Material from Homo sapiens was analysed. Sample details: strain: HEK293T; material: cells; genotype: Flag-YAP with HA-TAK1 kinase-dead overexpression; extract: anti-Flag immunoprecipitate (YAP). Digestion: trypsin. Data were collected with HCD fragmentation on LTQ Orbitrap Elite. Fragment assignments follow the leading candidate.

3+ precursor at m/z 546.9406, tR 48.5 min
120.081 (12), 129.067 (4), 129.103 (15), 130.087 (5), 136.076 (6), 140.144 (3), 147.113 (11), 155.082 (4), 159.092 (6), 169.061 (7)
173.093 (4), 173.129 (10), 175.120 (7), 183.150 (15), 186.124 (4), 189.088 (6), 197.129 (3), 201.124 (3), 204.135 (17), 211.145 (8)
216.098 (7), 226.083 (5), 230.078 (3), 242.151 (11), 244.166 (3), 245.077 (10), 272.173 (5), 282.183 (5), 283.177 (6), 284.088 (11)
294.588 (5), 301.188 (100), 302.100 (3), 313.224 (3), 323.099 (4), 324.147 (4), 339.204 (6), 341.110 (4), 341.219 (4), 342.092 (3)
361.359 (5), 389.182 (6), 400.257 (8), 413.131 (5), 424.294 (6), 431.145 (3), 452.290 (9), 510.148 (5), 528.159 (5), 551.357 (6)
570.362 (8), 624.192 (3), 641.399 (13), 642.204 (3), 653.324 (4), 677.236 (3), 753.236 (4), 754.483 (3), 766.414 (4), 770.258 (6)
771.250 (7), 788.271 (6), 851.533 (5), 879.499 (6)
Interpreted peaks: 147.113 (y1 +K), 204.135 (y2 +G), 301.188 (y3 +P), 400.257 (y4 +V), 570.362 (y6 +GL), 641.399 (y7 +A), 754.483 (y8 +L), 851.533 (y9 +P), 302.100 (b3 +EGD), 431.145 (b4 +E), 788.271 (b7 +DNQ), 129.103 (y1-H2O), 130.087 (y1-NH3), 186.124 (y2-H2O), 283.177 (y3-H2O), 169.061 (b2-H2O), 284.088 (b3-H2O), 413.131 (b4-H2O), 528.159 (b5-H2O), 642.204 (b6-H2O), 770.258 (b7-H2O), 771.250 (b7-NH3), 129.067 (int. AG), 155.082 (int. PG), 183.150 (int. PL-CO), 197.129 (int. VP), 211.145 (int. PL), 230.078 (int. DN), 242.151 (int. LAG), 245.077 (int. DE), 282.183 (int. PLA), 339.204 (int. QPL), 341.219 (int. AGLV), 452.290 (int. PLAGL), 551.357 (int. PLAGLV)
Plausible peptides:
1. EGDEDNQPLAGLVPGK, 0.99
Monoisotopic mass: 1637.7897 Da
Error: +6.3 ppm
Bond coverage: 10 of 15
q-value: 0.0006
Residues the ladder does not order: E1-D3, D5-Q7, G11-L12